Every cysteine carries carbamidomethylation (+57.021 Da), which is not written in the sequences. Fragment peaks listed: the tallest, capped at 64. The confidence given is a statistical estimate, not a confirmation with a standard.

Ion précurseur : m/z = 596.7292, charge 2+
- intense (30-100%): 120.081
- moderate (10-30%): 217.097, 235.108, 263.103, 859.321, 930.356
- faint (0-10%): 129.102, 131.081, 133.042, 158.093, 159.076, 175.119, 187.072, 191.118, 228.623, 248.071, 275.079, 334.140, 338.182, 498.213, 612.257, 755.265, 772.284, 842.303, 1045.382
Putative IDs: {"FDASCNCYR": 0.99}
Mods: only the fixed ones
Molecular formula: C48H69N15O17S2
Theoretical neutral mass: 1191.4437 Da
Share of listed intensity explained: 93%
Source protein: Meprin A subunit (MEP1A, A0A8V0XT72)
Order taken from the database: none
Marked peaks: y1 = 175.119 | y2 = 338.182 | y3 = 498.213 | y4 = 612.257 | y5 = 772.284 | y6 = 859.321 | y7 = 930.356 | y8 = 1045.382 | b2 = 263.103 | b3 = 334.140 | y1-NH3 = 158.093 | y5-NH3 = 755.265 | a2 = 235.108 | internal AS-CO = 131.081 | internal AS = 159.076 | internal DA = 187.072 | internal SC = 248.071 | internal CN = 275.079 | Imm-F = 120.081 | Imm-C(cam) = 133.042

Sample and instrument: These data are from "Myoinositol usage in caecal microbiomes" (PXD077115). Sample species: Gallus gallus. Recorded for this sample: material: enrichment culture cell pellet from caecal digesta; treatment: 13C-labelled myo-inositol, 1 mM; dose: 1 mM; time: 8 hour incubation; medium: anaerobic minimal medium, 39 °C. Proteolytic enzyme: trypsin. The mass spectrometer used was Q Exactive HF, with HCD as the fragmentation method.